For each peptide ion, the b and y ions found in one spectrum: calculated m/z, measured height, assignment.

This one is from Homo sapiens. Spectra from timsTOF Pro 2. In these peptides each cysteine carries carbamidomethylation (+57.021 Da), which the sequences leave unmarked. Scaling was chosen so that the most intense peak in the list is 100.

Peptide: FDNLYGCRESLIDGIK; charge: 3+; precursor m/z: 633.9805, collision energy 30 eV
260.197 4 y2
263.103 23 b2
317.218 13 y3
377.146 33 b3
432.245 3 y4
490.230 14 b4
513.727 6 b8++
515.798 9 y9++
545.329 9 y5
578.248 8 b9++
595.814 8 y10++
621.764 6 b10++
624.324 80 y11++
653.293 5 b5
658.413 8 y6
678.306 8 b11++
705.856 100 y12++
710.314 4 b6
734.848 6 b12++
745.445 8 y7
762.398 21 y13++
792.362 18 b13++
819.419 79 y14++
820.872 6 b14++
870.345 6 b7
874.488 12 y8
876.933 49 y15++
877.414 7 b15++
1155.489 1 b9
1242.521 5 b10
1247.641 7 y11
1355.605 2 b11
1640.737 3 b14

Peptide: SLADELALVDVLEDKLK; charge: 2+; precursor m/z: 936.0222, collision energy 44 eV
260.197 13 y2
272.160 16 b3
387.187 38 b4
388.292 26 y3
503.319 21 y4
516.230 97 b5
629.314 48 b6
632.361 42 y5
700.351 69 b7
745.445 45 y6
813.435 61 b8
844.514 44 y7
912.504 40 b9
959.541 100 y8
1027.531 12 b10
1058.609 89 y9
1126.599 7 b11
1171.693 53 y10
1239.683 4 b12
1242.730 61 y11
1355.814 27 y12
1368.726 9 b13
1483.753 4 b14
1484.857 12 y13
1599.884 5 y14
1611.848 5 b15
1670.921 8 y15

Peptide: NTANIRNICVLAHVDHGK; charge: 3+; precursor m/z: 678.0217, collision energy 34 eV
341.193 100 y3
382.196 77 y7++
438.738 95 y8++
456.220 50 y4
529.264 47 b9++
555.289 14 y5
568.287 58 y10++
578.798 52 b10++
635.340 69 b11++
670.363 48 b6
692.347 68 y6
739.388 91 b13++
763.385 29 y7
784.406 18 b7
816.444 95 y14++
846.436 56 b15++
876.469 42 y8
897.490 38 b8
908.984 75 y16++
943.476 37 b17++
1057.521 95 b9
1135.568 39 y10
1156.589 31 b10
1340.710 56 b12

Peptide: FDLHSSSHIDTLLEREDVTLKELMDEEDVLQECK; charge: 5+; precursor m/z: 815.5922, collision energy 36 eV
436.186 73 y3
456.204 69 b8++
512.746 84 b9++
513.246 90 b4
564.245 100 y4
570.259 50 b10++
677.325 53 b12++
677.329 25 y5
733.867 66 b13++
774.342 26 b7
776.397 38 y6
798.389 65 b14++
883.403 41 y14++
891.424 53 y7
911.401 39 b8
1020.467 8 y8
1040.003 39 y17++
1395.577 22 y11

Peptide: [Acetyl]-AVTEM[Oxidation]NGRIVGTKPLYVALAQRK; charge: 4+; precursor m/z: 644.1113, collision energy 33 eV
502.310 57 y4
531.327 77 y9++
579.853 100 y10++
615.394 66 y5
686.431 58 y6
785.499 98 y7
917.415 30 b8
948.562 58 y8
1030.499 67 b9
1061.647 47 y9
1066.112 17 y19++
1072.083 7 b20++
1158.699 51 y10

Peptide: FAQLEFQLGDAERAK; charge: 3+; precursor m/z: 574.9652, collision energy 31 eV
219.113 28 b2
345.182 38 y6++
347.171 21 b3
373.693 39 y7++
374.251 30 y3
430.235 22 y8++
460.255 33 b4
494.265 38 y9++
503.294 22 y4
567.799 46 y10++
574.331 22 y5
589.298 21 b5
632.320 77 y11++
688.862 30 y12++
689.358 100 y6
736.366 32 b6
746.379 47 y7
752.891 25 y13++
753.373 28 b13++
788.410 30 y14++
859.463 31 y8
864.425 16 b7
987.522 14 y9
1134.590 17 y10
1220.595 13 b11
1263.633 12 y11

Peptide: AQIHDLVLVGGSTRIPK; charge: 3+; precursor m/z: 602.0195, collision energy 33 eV
244.166 12 y2
313.187 9 b3
339.682 10 b6++
351.219 8 y6++
357.250 4 y3
379.730 8 y7++
389.216 5 b7++
408.240 12 y8++
445.758 11 b8++
450.246 12 b4
457.775 14 y9++
495.293 6 b9++
513.351 3 y4
514.317 12 y10++
523.803 9 b10++
563.851 8 y11++
565.273 21 b5
614.398 11 y5
620.393 4 y12++
677.906 10 y13++
678.357 16 b6
701.430 15 y6
724.404 8 b14++
746.436 9 y14++
758.452 27 y7
777.425 43 b7
780.946 11 b15++
802.978 11 y15++
815.473 100 y8
890.509 24 b8
914.542 16 y9
989.578 5 b9
1027.626 12 y10
1046.599 4 b10
1103.621 4 b11
1126.694 5 y11
1239.778 7 y12
1354.805 2 y13

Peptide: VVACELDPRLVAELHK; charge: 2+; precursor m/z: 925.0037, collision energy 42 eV
284.172 100 y2
397.256 96 y3
559.254 57 b5
597.336 43 y5
696.404 41 y6
787.365 50 b7
1062.642 54 y9
1565.836 33 b14

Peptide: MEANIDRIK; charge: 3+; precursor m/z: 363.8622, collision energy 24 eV
260.197 64 y2
379.730 69 y6++
415.248 62 y7++
416.298 57 y3
446.170 19 b4
531.325 60 y4
644.409 100 y5
758.452 30 y6
829.489 46 y7
830.383 49 b7

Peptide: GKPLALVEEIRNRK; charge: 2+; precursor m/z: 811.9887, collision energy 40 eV
417.257 100 y3
686.442 63 y5
808.493 69 b8
815.485 38 y6
1043.596 72 y8
1320.763 28 b12

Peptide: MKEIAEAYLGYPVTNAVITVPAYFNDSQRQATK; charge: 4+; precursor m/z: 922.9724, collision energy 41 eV
389.185 27 b3
447.256 6 y4
467.241 18 y8++
502.269 29 b4
525.270 34 b9++
573.307 39 b5
597.797 41 y10++
635.313 51 b11++
679.328 45 y11++
683.839 38 b12++
702.349 41 b6
731.416 21 y6
733.373 35 b13++
763.373 55 y13++
773.386 20 b7
812.908 32 y14++
818.448 24 y7
840.919 28 b15++
863.431 36 y15++
876.437 32 b16++
919.973 64 y16++
925.971 28 b17++
936.450 43 b8
969.508 100 y17++
982.514 38 b18++
1005.026 41 y18++
1047.518 14 y9
1049.534 19 b9
1062.048 42 y19++
1106.555 33 b10
1112.572 40 y20++
1162.106 40 y21++
1194.586 21 y10
1210.632 44 y22++
1269.618 36 b11
1321.682 35 b24++
1378.704 31 b25++
1465.740 12 b13
1525.739 24 y13
1566.787 27 b14

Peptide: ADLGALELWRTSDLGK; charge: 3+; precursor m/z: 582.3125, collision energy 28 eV
204.134 12 y2
317.218 51 y3
357.177 32 b4
428.214 13 b5
538.298 19 y9++
602.820 17 y10++
659.362 100 y11++
694.880 92 y12++
723.391 87 y13++
776.426 42 y7
779.933 54 y14++
783.425 17 b8
837.446 63 y15++
962.505 28 y8
1075.589 46 y9
1204.632 35 y10